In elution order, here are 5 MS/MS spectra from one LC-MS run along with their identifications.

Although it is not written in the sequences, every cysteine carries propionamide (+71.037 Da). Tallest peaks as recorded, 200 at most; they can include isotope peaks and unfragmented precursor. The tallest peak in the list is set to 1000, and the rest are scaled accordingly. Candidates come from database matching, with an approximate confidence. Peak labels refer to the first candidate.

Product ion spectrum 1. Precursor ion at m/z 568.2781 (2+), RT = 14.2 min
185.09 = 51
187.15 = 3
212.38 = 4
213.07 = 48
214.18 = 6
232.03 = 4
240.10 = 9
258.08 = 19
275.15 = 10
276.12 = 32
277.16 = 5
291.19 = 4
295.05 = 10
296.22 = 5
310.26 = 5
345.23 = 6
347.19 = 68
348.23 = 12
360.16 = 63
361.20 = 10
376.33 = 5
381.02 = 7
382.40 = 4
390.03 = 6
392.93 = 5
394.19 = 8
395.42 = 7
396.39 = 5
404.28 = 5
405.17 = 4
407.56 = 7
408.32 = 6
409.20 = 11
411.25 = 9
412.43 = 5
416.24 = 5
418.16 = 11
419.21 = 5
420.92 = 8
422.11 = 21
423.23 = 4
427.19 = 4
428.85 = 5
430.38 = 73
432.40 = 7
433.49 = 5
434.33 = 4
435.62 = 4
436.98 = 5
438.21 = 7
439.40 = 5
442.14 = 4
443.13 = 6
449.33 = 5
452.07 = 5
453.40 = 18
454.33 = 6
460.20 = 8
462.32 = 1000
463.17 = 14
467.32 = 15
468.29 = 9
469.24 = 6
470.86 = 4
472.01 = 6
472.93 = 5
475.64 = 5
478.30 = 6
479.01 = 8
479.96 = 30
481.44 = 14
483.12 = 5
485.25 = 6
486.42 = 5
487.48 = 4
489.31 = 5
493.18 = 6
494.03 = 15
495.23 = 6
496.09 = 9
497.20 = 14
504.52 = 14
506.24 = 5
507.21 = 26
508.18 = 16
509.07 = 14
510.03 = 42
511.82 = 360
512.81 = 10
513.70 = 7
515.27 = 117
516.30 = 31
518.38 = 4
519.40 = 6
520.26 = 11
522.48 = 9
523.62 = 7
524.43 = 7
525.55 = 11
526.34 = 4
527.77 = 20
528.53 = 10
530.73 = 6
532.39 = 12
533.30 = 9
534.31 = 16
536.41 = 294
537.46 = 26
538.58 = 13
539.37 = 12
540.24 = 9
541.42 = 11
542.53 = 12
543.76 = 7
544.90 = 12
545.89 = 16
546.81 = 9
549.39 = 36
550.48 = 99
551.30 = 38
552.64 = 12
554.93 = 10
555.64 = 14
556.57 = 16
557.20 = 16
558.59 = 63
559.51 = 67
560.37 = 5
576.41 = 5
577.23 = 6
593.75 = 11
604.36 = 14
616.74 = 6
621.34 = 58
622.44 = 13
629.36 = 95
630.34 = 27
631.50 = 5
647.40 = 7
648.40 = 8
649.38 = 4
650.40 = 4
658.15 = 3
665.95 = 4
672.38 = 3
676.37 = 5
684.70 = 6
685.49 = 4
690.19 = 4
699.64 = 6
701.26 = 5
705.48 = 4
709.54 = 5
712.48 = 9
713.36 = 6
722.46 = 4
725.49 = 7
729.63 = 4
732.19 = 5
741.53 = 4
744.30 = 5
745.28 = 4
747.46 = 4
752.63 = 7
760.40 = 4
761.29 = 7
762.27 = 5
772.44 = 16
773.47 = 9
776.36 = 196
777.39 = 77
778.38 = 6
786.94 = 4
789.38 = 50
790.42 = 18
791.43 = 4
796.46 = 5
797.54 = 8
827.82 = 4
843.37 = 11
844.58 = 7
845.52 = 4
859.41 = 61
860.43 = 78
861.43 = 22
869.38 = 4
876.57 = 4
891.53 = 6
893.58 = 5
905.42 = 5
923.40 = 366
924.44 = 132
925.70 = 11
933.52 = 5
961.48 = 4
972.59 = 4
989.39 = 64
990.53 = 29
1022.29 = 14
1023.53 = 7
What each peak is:
mz,ion
185.09,a_2
213.07,b_2
276.12,y_2
347.19,y_3
360.16,b_3
361.20,b_3 13C
462.32,y_8²⁺
507.21,b_4
511.82,y_9²⁺
515.27,y_5
516.30,y_5 13C
559.51,parent-H2O²⁺
621.34,b_5
622.44,b_5 13C
629.36,y_6
630.34,y_6 13C
776.36,y_7
777.39,y_7 13C
789.38,b_7
790.42,b_7 13C
860.43,b_8
861.43,b_8 13C
923.40,y_8
924.44,y_8 13C
989.39,b_9
990.53,b_9 13C
Potential peptides:
1. IVM[+15.9949]M[+15.9949]NPAAEK (prob. 99%)
Mods: oxidation on M3 and oxidation on M4
Intensity explained: 61%
Bond coverage: 8 of 9
Measured neutral mass: 1134.542 Da
Order not fixed by the main ion series: P6-A7

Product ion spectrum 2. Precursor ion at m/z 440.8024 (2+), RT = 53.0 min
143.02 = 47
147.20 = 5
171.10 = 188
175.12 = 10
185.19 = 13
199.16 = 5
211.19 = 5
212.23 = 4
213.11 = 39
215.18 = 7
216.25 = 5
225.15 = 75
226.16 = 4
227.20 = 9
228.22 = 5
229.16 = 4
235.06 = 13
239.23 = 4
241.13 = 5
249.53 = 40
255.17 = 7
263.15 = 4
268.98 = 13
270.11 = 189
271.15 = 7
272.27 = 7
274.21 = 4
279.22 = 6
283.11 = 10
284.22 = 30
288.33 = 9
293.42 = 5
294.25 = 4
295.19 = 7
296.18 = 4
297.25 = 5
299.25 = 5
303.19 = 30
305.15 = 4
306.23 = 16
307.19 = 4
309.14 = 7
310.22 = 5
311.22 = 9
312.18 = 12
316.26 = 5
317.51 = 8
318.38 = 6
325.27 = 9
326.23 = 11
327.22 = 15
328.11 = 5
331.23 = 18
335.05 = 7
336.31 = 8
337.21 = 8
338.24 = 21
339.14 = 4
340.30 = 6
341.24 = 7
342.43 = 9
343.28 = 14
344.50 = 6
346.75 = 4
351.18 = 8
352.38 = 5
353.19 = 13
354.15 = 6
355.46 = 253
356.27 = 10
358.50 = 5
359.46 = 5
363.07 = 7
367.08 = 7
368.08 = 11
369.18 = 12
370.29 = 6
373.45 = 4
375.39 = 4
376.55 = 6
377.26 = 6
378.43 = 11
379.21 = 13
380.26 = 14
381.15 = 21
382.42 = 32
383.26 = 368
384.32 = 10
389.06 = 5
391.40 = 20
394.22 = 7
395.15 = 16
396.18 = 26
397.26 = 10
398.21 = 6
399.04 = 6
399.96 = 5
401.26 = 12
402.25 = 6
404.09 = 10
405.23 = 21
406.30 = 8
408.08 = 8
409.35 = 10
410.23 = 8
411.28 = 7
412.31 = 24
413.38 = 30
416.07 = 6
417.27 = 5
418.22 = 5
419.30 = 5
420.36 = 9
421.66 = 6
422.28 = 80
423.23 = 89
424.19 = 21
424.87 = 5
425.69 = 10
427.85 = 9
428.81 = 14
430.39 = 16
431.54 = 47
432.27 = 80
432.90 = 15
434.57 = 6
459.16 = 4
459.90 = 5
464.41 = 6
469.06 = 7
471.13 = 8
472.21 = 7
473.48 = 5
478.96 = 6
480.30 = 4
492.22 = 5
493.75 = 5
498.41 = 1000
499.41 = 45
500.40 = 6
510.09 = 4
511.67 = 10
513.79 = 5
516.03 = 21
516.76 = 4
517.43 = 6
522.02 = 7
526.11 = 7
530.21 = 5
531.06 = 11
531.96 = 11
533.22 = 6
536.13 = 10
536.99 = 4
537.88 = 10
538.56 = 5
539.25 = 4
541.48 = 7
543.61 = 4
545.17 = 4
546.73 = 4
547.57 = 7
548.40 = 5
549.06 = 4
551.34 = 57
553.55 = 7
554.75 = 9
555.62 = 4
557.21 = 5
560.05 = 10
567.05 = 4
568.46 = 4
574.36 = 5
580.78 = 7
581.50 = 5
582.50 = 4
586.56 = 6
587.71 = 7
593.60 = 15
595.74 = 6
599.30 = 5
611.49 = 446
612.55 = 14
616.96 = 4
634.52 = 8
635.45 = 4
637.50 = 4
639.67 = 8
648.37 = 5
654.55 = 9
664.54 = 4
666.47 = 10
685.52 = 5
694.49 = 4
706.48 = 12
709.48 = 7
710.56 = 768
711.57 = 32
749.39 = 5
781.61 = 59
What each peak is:
mz,ion
171.10,b_2
270.11,b_3
383.26,b_4 or y_3-H2O
498.41,y_4
499.41,y_4 13C
611.49,y_5
612.55,y_5 13C
710.56,y_6
711.57,y_6 13C
781.61,y_7
Potential peptides:
1. VAVLPLLR (prob. 99%)
Mods: none
Intensity explained: 57%
Bond coverage: 4 of 7
Measured neutral mass: 879.590 Da
Order not fixed by the main ion series: P5-R8

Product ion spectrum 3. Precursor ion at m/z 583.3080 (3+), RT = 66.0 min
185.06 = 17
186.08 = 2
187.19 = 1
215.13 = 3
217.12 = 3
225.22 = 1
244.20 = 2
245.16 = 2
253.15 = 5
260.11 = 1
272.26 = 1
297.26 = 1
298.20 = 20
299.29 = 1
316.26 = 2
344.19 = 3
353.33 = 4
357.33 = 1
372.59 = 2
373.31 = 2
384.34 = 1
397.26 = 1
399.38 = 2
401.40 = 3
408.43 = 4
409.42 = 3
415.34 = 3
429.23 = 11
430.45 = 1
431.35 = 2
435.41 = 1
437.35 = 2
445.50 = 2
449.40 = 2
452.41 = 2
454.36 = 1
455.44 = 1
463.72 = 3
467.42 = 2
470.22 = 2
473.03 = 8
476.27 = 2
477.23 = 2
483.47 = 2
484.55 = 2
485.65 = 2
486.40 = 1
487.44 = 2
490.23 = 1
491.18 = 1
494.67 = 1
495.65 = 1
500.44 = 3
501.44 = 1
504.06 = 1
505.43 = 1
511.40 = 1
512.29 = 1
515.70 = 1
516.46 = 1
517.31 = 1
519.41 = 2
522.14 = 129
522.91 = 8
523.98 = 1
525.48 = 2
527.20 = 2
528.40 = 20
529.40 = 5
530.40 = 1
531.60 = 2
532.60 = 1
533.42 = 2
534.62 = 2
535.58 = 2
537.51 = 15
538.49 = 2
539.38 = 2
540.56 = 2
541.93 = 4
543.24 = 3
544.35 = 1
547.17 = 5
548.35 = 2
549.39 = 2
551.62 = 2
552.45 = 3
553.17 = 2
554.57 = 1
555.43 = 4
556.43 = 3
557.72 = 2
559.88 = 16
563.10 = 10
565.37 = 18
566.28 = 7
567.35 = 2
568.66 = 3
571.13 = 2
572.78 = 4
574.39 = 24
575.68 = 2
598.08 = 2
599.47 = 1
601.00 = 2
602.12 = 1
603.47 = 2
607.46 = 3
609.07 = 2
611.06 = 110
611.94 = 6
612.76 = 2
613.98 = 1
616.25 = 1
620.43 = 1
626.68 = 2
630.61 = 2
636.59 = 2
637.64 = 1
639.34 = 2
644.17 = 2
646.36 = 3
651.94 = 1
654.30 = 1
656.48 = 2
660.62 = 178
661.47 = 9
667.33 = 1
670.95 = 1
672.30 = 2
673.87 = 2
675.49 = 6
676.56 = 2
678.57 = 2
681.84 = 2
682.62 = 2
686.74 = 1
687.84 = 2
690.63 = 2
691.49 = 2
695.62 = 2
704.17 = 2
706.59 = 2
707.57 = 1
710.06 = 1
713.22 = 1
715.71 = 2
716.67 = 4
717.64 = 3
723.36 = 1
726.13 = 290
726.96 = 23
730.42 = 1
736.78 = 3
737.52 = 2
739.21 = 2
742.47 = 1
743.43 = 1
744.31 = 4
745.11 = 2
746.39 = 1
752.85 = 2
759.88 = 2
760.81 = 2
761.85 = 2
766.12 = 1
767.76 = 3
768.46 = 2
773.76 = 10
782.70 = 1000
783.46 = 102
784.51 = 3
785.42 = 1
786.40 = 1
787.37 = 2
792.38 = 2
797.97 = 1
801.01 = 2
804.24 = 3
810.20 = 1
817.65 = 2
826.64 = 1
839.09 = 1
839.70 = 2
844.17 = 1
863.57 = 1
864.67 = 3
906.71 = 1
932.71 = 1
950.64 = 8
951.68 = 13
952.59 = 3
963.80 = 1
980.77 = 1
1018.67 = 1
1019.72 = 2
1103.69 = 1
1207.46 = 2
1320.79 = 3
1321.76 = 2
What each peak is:
mz,ion
298.20,b_3
522.14,y_13³⁺
528.40,b_5
529.40,b_5 13C
611.06,y_10²⁺
660.62,y_11²⁺
726.13,y_12²⁺
782.70,y_13²⁺
Potential peptides:
1. AILMVFEEAHSYLPK (prob. 90%)
Mods: none
Intensity explained: 73%
Bond coverage: 4 of 14
Measured neutral mass: 1746.902 Da
Order not fixed by the main ion series: A1-I2, F6-K15

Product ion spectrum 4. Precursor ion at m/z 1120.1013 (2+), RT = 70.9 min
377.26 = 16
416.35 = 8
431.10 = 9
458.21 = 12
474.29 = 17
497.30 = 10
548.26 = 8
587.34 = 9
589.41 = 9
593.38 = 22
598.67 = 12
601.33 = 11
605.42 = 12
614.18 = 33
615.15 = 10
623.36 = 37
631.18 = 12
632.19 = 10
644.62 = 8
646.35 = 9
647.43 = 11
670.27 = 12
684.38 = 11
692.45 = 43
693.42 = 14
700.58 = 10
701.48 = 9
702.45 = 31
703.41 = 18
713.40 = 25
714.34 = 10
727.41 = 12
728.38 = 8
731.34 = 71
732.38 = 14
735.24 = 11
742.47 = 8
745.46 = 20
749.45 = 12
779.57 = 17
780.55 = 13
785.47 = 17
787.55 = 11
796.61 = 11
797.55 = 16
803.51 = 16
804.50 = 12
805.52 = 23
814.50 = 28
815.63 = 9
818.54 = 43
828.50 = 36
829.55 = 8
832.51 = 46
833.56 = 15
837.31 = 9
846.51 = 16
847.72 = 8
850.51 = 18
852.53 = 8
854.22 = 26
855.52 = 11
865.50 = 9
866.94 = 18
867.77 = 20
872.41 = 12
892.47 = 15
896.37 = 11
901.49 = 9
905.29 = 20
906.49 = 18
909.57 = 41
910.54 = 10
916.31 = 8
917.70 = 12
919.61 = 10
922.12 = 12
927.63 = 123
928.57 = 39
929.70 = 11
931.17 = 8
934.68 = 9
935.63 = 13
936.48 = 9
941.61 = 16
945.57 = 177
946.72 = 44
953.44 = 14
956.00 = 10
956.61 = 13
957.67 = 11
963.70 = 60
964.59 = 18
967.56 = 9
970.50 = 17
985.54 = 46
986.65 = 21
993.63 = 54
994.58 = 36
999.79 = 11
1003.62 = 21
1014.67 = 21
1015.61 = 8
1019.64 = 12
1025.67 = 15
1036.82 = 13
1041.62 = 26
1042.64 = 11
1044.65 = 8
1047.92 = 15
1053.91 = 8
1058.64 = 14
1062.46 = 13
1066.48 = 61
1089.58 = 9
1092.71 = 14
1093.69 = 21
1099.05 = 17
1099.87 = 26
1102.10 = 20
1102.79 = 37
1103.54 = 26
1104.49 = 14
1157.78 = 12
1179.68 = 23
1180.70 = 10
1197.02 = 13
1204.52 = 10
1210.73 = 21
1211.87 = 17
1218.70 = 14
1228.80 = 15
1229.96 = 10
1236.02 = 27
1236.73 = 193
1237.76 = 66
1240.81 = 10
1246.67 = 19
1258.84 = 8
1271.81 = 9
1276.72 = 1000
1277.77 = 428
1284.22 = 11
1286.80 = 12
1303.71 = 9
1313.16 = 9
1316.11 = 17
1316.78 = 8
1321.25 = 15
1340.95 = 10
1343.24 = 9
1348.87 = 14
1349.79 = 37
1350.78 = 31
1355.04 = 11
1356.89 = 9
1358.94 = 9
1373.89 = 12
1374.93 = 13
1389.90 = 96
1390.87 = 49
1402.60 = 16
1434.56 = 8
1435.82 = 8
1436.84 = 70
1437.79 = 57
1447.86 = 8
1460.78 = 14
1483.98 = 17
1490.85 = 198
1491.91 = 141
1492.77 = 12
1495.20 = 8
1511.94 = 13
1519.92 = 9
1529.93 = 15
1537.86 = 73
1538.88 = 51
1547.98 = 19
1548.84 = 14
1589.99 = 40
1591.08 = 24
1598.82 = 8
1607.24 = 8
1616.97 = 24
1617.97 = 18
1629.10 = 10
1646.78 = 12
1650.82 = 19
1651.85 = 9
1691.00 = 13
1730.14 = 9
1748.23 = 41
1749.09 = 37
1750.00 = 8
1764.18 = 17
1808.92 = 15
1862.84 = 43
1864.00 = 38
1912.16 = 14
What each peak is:
mz,ion
593.38,y_5
692.45,y_6
693.42,y_6 13C
731.34,b_8-H2O
732.38,b_8-H2O 13C
805.52,y_7
832.51,b_9-H2O
833.56,b_9-H2O 13C
945.57,b_10-H2O
946.72,b_10-H2O 13C
963.70,b_10
964.59,b_10 13C
993.63,y_9
994.58,y_9 13C
1179.68,y_11
1180.70,y_11 13C
1276.72,y_12
1277.77,y_12 13C
1389.90,y_13
1390.87,y_13 13C
1490.85,y_14
1491.91,y_14 13C
1589.99,y_15
1591.08,y_15 13C
Potential peptides:
1. SFSGIGTVTLPSVSTIVYTGPR (prob. 99%)
Mods: none
Intensity explained: 45%
Bond coverage: 9 of 21
Measured neutral mass: 2238.188 Da
Order not fixed by the main ion series: S1-T7, S12-V13, S14-T15, Y18-R22

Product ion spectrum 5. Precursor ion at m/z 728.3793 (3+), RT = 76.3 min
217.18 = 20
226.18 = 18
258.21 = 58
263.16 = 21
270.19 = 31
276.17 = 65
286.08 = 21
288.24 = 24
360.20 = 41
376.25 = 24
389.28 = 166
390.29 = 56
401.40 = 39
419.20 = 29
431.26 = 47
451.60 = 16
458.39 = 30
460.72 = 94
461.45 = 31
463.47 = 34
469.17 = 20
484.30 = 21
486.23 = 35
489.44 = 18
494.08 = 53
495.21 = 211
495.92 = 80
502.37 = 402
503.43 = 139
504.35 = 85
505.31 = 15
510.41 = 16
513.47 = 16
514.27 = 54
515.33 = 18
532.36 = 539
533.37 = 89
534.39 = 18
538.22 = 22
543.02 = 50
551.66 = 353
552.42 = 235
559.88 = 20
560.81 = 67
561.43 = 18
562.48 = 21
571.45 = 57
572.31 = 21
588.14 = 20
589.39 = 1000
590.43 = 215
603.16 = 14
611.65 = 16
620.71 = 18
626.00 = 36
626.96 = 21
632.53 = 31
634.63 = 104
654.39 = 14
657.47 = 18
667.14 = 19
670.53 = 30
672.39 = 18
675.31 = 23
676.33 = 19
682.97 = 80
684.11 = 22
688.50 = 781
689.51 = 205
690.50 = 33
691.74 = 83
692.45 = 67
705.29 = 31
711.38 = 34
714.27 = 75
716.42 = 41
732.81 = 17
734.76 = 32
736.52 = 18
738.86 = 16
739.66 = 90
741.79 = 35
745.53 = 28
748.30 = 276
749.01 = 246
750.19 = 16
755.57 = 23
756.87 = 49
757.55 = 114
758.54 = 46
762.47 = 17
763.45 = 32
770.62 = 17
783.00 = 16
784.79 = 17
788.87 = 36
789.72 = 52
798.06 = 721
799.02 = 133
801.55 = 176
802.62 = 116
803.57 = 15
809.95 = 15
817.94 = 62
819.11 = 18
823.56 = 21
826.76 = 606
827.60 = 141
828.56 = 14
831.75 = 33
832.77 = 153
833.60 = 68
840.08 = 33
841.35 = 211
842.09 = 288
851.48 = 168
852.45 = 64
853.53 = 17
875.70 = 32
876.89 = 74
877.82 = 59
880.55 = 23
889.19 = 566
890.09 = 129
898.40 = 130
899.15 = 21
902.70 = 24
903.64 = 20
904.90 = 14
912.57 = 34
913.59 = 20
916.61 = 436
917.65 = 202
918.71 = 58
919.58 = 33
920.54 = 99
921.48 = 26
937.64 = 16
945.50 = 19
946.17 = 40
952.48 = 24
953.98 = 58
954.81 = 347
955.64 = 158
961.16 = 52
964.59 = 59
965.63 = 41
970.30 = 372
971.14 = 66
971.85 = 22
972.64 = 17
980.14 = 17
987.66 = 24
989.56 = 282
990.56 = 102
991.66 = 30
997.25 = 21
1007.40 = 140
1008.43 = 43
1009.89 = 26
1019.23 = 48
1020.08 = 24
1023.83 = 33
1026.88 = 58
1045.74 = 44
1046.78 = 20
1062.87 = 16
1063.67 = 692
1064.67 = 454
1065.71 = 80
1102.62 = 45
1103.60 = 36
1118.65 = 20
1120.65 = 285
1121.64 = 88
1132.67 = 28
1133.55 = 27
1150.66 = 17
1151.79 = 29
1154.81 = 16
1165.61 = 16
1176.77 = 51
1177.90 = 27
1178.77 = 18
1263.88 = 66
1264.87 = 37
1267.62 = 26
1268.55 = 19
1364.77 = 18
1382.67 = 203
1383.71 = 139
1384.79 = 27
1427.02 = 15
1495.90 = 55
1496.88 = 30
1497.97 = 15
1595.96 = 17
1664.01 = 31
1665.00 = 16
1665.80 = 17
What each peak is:
mz,ion
258.21,y_2-H2O
276.17,y_2
360.20,b_3
389.28,y_3
390.29,y_3 13C
431.26,b_4
495.21,b_9-H2O²⁺
502.37,y_4
503.43,y_4 13C
514.27,b_5-H2O
515.33,b_5-H2O 13C
532.36,y_9²⁺ or b_5
560.81,b_10²⁺
571.45,y_5-H2O
572.31,y_5-H2O 13C
589.39,y_5
590.43,y_5 13C
632.53,y_11²⁺
634.63,b_11²⁺
682.97,b_12-H2O²⁺
688.50,y_6
689.51,y_6 13C
691.74,b_12²⁺
739.66,b_13-H2O²⁺
748.30,b_13²⁺
757.55,b_7
758.54,b_7 13C
798.06,b_14²⁺
801.55,y_7
802.62,y_7 13C
826.76,y_14²⁺
841.35,b_15²⁺
889.19,b_16-H2O²⁺
898.40,b_16²⁺
912.57,y_16²⁺
916.61,y_8
917.65,y_8 13C
920.54,b_8
921.48,b_8 13C
954.81,b_17²⁺
970.30,y_17²⁺
989.56,b_9-H2O
990.56,b_9-H2O 13C
1007.40,b_9
1008.43,b_9 13C
1063.67,y_9
1064.67,y_9 13C
1102.62,b_10-H2O
1120.65,b_10
1121.64,b_10 13C
1176.77,y_10
1177.90,y_10 13C
1263.88,y_11
1264.87,y_11 13C
1267.62,b_11
1268.55,b_11 13C
1382.67,b_12
1383.71,b_12 13C
1495.90,b_13
1496.88,b_13 13C
Potential peptides:
1. MIDATPQYSIFDIVSILEK (prob. 99%)
Mods: none
Intensity explained: 66%
Bond coverage: 15 of 18
Measured neutral mass: 2182.116 Da
Order not fixed by the main ion series: M1-I2, P6-Q7, E18-K19

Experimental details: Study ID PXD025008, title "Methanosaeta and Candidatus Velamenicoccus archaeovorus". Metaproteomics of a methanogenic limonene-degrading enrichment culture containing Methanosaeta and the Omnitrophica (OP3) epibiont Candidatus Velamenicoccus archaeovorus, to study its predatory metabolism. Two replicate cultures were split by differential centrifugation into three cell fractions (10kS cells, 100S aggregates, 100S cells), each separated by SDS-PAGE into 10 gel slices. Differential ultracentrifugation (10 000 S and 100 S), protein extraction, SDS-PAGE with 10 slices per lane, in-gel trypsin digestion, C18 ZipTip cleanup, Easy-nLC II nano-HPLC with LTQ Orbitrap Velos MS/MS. Recorded for this sample: run type: fraction series; organism: Methanosaeta and Candidatus Velamenicoccus archaeovorus (enrichment culture); material: cells; medium: methanogenic medium with limonene as carbon source; extract: 10 000 S pellet (10kS cells); fraction: gel slice 04. Digested with trypsin. Precursors were fragmented using CID; instrument: LTQ Orbitrap Velos. Fragment tolerance: 0.5 m/z.